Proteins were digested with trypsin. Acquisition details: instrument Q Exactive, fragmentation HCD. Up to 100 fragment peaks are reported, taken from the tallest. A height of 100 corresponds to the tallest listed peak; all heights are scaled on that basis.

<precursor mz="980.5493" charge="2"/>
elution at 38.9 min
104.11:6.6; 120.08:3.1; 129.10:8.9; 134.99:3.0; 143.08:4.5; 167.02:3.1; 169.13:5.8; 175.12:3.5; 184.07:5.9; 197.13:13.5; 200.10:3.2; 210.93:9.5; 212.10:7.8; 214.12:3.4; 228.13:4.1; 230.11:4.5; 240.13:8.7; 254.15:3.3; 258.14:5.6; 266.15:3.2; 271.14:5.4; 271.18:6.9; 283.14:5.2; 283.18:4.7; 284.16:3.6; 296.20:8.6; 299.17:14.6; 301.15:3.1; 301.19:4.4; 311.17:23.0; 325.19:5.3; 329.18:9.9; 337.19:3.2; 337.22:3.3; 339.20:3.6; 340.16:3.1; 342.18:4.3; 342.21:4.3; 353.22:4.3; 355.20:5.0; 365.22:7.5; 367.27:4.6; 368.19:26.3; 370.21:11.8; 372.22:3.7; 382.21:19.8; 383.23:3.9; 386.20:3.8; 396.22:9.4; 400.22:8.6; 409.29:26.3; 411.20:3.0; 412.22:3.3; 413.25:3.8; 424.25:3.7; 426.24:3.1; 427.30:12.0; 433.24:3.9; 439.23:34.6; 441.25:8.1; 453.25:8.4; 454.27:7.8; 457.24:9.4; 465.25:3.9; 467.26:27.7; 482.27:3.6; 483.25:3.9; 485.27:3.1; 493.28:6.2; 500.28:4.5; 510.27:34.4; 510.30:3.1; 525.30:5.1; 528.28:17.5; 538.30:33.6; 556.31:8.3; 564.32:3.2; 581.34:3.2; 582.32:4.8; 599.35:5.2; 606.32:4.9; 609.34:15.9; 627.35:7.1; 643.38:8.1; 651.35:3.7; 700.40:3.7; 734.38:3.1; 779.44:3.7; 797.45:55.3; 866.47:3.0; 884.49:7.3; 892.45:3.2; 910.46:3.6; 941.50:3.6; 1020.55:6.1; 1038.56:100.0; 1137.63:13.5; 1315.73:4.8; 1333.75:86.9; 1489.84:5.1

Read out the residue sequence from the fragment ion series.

The precursor's neutral mass is 1959.084 Da, given m/z 980.5493 and charge 2+.

y-ion series, C-terminus onward, starting at 19.018 (water plus a proton):
y? 433.24: +414.22 = an open gap
y? 643.38: +210.14 = tentatively L/I + P, order unknown
y? 700.40: +57.02 = G
y? 797.45: +97.05 = P
y? 884.49: +87.04 = S
y? 941.50: +57.01 = G
y? 1038.56: +97.06 = P
y? 1137.63: +99.07 = V
y? 1333.75: +196.12 = tentatively P + V, order unknown
y? 1489.84: +156.09 = tentatively R, or G + V, order unknown
Between the last y ion and the whole peptide (MH+): 470.25 = an open gap

Take a proton (1.007) as the start and read the b series from the N-terminus:
b2 143.08: +142.07 = perhaps A + A
b3 230.11: +87.03 = S
b4 329.18: +99.07 = V
b5 400.22: +71.04 = A
b? 528.28: +128.06 = tentatively Q, or A + G, order unknown
b? 627.35: +99.07 = V

Joining the ladders at b 400.22 and y 1489.84: 71.04 = A
Joining the ladders at b 528.28 and y 1489.84: 57.02 = G

These steps get as far as [gap 142.07]SVAAGV[gap 196.12]VPGSPG[gap 210.14][gap 414.22], leaving the gaps open.

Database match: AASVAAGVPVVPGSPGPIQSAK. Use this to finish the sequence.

142.07 Da is AA, whose residues add up to 142.074.
196.12 Da is PV, whose residues add up to 196.121.
210.14 Da is PI, whose residues add up to 210.137.
414.22 Da is QSAK, whose residues add up to 414.223.
Its calculated mass is 1959.079 Da, and the precursor gives 1959.084.

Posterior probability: 99%
Labelled peaks:
- y1-H2O+, 129.10
- b2+, 143.08
- internal-VP-CO, 169.13
- internal-VP, 197.13
- internal-AAG, 200.10
- b3-H2O+, 212.10
- internal-AGV, 228.13
- b3+, 230.11
- internal-ASV-H2O, 240.13
- internal-GVP, 254.15
- internal-ASV, 258.14
- internal-VPV, 296.20
- internal-VAAG, 299.17
- a4+, 301.19
- b4-H2O+, 311.17
- internal-AGVP, 325.19
- b4+, 329.18
- internal-PIQ, 339.20
- internal-GVPV, 353.22
- internal-PGPI, 365.22
- a5+, 372.22
- b5-H2O+, 382.21
- internal-GPIQ, 396.22
- b5+, 400.22
- internal-PIQS, 426.24
- y4+, 433.24
- b6-H2O+, 453.25
- internal-PGPIQ, 493.28
- a7+, 500.28
- b7-H2O+, 510.27
- b7+, 528.28
- a8+, 599.35
- b8-H2O+, 609.34
- b8+, 627.35
- y6+, 643.38
- y7+, 700.40
- y8-H2O+, 779.44
- y8+, 797.45
- y9-H2O+, 866.47
- y9+, 884.49
- y10+, 941.50
- y11-H2O+, 1020.55
- y11+, 1038.56
- y12+, 1137.63
- y14-H2O+, 1315.73
- y14+, 1333.75
- y16+, 1489.84